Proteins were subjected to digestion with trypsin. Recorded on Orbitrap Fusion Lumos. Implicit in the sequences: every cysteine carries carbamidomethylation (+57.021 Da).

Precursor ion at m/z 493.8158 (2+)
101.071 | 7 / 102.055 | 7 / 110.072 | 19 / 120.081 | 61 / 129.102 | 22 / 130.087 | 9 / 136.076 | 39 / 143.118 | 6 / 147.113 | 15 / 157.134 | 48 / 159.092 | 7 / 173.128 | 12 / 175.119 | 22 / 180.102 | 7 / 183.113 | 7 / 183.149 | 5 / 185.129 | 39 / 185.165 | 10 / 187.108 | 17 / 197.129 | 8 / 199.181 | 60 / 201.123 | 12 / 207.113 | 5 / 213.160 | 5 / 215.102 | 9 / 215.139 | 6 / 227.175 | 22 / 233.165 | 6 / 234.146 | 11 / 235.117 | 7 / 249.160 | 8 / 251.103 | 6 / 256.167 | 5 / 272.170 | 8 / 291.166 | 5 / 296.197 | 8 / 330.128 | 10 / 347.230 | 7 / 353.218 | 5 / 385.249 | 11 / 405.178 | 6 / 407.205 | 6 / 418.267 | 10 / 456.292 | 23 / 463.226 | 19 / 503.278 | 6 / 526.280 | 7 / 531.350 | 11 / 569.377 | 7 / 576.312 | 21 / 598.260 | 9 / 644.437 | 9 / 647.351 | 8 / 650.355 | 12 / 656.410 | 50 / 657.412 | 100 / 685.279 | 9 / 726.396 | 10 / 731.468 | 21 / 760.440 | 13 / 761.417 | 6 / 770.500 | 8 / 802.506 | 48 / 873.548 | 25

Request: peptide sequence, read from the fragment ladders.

A precursor at m/z 493.8158 with charge 2+ means a neutral mass of 985.617 Da.

The y series goes from the C-terminus, and its starting value is water plus a proton (19.018):
y1 147.113: +128.095 = K
y2 234.146: +87.033 = S
y3 347.230: +113.084 = L/I
y4 418.267: +71.037 = A
y5 531.350: +113.083 = L/I
y6 644.437: +113.087 = L/I
y7 731.468: +87.031 = S
y8 802.506: +71.038 = A
y9 873.548: +71.042 = A
From the final y ion to the whole peptide (MH+): 113.08 = L/I

Take a proton (1.007) as the start and read the b series from the N-terminus:
b2 185.129: +184.122 = maybe A + L/I; order not shown
b3 256.167: +71.038 = A
b? 569.377: +313.210 = a gap, left open

LAASLLALSK is the matched peptide, and its calculated mass is 985.617 Da. The ladders do not distinguish L from I.

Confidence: firm, 99%
Interpreted peaks: 129.102: y1-H2O; 130.087: y1-NH3; 147.113: y1; 157.134: a2; 185.129: b2; 234.146: y2; 256.167: b3; 347.230: y3; 385.249: ASLL internal; 418.267: y4; 531.350: y5; 569.377: b6; 644.437: y6; 731.468: y7; 802.506: y8; 873.548: y9